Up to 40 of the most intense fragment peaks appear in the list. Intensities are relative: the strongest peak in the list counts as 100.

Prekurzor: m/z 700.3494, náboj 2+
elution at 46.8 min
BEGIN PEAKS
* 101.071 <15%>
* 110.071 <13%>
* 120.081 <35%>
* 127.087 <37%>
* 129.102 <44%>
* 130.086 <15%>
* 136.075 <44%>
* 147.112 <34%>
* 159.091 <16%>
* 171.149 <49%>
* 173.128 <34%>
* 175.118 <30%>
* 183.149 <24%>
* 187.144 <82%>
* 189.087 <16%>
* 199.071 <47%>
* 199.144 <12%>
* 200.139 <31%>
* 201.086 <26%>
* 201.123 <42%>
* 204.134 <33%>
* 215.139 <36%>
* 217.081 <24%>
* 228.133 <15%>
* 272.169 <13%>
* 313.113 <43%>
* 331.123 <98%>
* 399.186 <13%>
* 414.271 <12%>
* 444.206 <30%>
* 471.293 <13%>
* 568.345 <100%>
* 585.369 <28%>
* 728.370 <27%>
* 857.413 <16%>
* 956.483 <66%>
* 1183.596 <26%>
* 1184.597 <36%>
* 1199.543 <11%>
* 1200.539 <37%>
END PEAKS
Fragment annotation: 147.112 (y1 +K), 204.134 (y2 +G), 414.271 (y4 +PL), 471.293 (y5 +G), 568.345 (y6 +P), 728.370 (y7 +C(+57.02)), 857.413 (y8 +E), 956.483 (y9 +V), 1183.596 (y11 +NI), 217.081 (b2 +DT), 331.123 (b3 +N), 444.206 (b4 +I), 129.102 (y1-H2O), 130.086 (y1-NH3), 199.071 (b2-H2O), 313.113 (b3-H2O), 189.087 (a2), 200.139 (int NI-CO), 228.133 (int NI), 1184.597 (y11+i)
First choice: DTNIVEC(+57.02)PGPLGK
Reliability: 99%
Chemical formula: C59H98N16O21S | Matched intensity: 55% | Backbone bonds with an ion: 10 of 12 | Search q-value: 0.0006 | Protein: Chloroplast light harvesting protein (PANT1444_LOCUS8751, A0A7S0EKQ4) | Observed mass: 1398.684 Da | Peptide ends: one end was not made by the enzyme

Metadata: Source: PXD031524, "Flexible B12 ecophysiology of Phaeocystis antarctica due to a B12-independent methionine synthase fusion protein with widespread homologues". Sampled organism(s): Phaeocystis antarctica. The proteins were cleaved with trypsin. The mass spectrometer used for acquisition was Q Exactive.